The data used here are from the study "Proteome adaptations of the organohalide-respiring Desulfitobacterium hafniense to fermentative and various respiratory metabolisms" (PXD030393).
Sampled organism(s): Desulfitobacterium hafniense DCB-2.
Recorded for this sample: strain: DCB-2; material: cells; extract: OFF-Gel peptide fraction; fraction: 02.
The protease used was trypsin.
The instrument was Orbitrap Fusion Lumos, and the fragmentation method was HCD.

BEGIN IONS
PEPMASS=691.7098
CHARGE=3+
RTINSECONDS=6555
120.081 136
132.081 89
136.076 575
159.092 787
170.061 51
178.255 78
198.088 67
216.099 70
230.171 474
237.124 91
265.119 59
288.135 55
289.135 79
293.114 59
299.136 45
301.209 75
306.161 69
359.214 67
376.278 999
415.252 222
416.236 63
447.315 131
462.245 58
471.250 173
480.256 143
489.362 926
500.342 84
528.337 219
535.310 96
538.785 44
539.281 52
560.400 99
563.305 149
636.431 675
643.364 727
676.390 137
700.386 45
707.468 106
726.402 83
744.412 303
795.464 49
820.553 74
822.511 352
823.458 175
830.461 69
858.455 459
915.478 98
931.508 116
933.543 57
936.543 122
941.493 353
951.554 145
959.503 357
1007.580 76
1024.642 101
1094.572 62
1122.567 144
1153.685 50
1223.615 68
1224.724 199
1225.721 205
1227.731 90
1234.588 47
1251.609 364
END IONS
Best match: (tmt)-ANLDTNTYEWFIK(tmt)
Estimated probability: 0.99
Formula: C91[13C]8H147N19[15N]2O27 | Mass error: +4.4 ppm | Backbone bonds with an ion: 12 of 12 | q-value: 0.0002 | Protein: protein-glutamate O-methyltransferase (Dhaf_4203, B8FTW8) | Residues: 2-14 | Neutral mass: 2072.108 Da | Order not fixed by the main ion series: none
What each peak is: {"imm F": 120.081, "imm Y": 136.076, "imm W": 159.092, "internal-TN-18": 198.088, "internal-TN": 216.099, "tag ion": 230.171, "internal-TY-28": 237.124, "internal-TY": 265.119, "internal-YE": 293.114, "b1": 301.209, "y1": 376.278, "b2": 415.252, "y2": 489.362, "a3": 500.342, "b3": 528.337, "y3": 636.431, "b4": 643.364, "b5-18": 726.402, "b5": 744.412, "y4": 822.511, "a6": 830.461, "b6": 858.455, "a7": 931.508, "y5-18": 933.543, "b7-18": 941.493, "y5": 951.554, "b7": 959.503, "a8": 1094.572, "b8": 1122.567, "a9": 1223.615, "b9-17": 1234.588, "b9": 1251.609}